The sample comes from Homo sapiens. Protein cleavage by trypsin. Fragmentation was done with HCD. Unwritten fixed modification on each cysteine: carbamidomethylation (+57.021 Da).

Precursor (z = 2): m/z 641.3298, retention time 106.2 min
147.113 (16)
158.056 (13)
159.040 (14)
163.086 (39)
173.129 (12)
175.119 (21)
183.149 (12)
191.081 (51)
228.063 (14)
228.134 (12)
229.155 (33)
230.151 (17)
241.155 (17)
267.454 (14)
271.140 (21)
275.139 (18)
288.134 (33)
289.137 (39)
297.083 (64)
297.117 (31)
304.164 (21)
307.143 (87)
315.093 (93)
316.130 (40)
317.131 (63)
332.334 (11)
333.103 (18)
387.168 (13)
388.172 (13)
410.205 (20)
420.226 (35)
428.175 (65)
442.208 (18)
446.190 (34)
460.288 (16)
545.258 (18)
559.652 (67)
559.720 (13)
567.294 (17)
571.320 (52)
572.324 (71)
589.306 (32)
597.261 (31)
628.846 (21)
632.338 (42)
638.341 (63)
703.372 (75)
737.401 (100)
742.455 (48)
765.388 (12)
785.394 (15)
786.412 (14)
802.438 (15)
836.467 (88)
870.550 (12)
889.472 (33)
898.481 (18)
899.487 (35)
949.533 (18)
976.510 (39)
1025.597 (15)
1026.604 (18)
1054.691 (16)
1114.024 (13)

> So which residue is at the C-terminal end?
That is lysine (K).

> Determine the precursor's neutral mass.
Using (m/z − 1.00728) × 2, the mass is 1280.645 Da.

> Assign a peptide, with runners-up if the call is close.
[Carbamyl]-DSSLVVAFICK, confident

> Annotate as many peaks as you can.
737.401 (y6), 315.093 (b3-H2O), 836.467 (y7), 307.143 (y2), 428.175 (b4-H2O), 638.341 (y5), 420.226 (y3), 446.190 (b4), 333.103 (b3), 545.258 (b5), 567.294 (y4), 147.113 (y1), 228.063 (b2-H2O), 159.040 (b1)

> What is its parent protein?
Zinc phosphodiesterase ELAC protein 2 (ELAC2, Q9BQ52), residues 236 to 246.

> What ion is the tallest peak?
mz=737.401; ion=y6; description=the last 6 residues (VAFICK), charge 1+